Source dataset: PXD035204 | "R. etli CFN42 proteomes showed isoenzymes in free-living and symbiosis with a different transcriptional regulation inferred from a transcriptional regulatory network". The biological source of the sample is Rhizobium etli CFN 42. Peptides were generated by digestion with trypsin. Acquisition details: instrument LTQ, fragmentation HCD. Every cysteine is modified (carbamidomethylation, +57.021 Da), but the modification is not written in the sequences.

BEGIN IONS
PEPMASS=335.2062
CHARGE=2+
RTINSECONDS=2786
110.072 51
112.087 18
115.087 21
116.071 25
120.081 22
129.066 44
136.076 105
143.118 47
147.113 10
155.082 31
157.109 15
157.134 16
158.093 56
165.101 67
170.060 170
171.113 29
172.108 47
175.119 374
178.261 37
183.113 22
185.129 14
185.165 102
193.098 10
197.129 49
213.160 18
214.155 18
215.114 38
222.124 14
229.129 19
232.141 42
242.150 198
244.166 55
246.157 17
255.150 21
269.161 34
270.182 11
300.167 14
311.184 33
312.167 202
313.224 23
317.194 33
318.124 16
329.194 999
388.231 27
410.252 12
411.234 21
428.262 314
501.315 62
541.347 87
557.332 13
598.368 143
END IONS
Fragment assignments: y1 +R 175.119; y2 +G 232.141; y3 +P 329.194; y4 +V 428.262; y5 +L 541.347; y6 +G 598.368; b2 +AG 129.066; b3 +L 242.150; y1-H2O 157.109; y1-NH3 158.093; y2-NH3 215.114; y3-H2O 311.184; y3-NH3 312.167; y4-H2O 410.252; y4-NH3 411.234; a3 214.155; int(GL-CO) 143.118; int(PG) 155.082; int(GL) 171.113; int(LV-CO) 185.165; int(VP) 197.129; int(LV) 213.160; int(GLV) 270.182; immonium R-NH3 112.087
Peptide call: AGLVPGR
Certainty: tentative, 60%
Runners-up: AGIVPGR, doubtful, 35%
These differ only by I and L, which have the same mass.
Precursor neutral mass: 668.398 Da